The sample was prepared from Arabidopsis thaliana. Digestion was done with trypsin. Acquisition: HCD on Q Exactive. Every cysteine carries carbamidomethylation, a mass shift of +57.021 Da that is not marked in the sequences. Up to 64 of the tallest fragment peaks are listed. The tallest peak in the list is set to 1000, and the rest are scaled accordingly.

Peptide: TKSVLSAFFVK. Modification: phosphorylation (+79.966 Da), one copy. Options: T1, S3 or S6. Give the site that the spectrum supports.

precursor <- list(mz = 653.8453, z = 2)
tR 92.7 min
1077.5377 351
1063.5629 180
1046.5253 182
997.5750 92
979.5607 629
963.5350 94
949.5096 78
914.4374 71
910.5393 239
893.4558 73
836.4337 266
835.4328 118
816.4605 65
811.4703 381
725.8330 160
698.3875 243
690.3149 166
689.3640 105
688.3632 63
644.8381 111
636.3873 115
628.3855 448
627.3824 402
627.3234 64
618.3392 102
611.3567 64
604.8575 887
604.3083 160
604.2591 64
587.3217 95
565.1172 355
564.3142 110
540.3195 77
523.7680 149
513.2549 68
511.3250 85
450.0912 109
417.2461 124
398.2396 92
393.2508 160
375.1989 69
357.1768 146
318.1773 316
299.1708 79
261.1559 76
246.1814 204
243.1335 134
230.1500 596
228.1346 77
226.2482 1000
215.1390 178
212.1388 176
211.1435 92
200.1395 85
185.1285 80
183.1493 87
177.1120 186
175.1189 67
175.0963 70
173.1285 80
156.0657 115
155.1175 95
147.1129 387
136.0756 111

The modified site is S3, giving TKS[+79.9663]VLSAFFVK. Modification at S3 explains b2 at 230.1500 and y9 at 1077.5377; modification at T1 does not. y6 at 698.3875, y7 at 811.4703 and y8 at 910.5393 will fit S3 but will not fit S6.

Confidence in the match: 98%
Explained peaks: 147.1129 is y1 | 212.1388 is b2-H2O | 230.1500 is b2 | 246.1814 is y2 | 299.1708 is b3-H3PO4 | 393.2508 is y3 | 398.2396 is b4-H3PO4 | 511.3250 is b5-H3PO4 | 540.3195 is y4 | 604.8575 is prec-H3PO4++ | 611.3567 is y5 | 644.8381 is prec-H2O++ | 698.3875 is y6 | 811.4703 is y7 | 816.4605 is b8-H3PO4 | 910.5393 is y8 | 914.4374 is b8 | 963.5350 is b9-H3PO4 | 979.5607 is y9-H3PO4 | 1077.5377 is y9